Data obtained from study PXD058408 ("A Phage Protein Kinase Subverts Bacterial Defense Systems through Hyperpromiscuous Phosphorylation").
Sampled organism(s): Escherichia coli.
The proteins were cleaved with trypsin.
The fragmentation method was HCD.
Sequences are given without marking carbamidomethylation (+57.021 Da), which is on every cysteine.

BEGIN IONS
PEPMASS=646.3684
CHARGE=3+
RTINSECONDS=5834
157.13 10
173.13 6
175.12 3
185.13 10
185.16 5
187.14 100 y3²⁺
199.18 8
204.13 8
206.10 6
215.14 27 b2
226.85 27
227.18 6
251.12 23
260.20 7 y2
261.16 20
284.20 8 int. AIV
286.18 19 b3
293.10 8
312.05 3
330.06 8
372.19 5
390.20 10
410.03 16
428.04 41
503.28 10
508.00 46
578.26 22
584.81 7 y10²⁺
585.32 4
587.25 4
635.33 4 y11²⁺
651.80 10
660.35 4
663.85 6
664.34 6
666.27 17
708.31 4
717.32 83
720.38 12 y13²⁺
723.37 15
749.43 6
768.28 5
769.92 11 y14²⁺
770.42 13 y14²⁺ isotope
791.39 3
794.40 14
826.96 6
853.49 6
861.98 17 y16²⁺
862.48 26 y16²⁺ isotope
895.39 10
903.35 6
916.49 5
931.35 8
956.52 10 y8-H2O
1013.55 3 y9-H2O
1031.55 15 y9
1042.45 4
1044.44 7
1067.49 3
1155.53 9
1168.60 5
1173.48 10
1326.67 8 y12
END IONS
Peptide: TIAIVIGTHGW(+15.99)AAEQLLK (confidence 65%)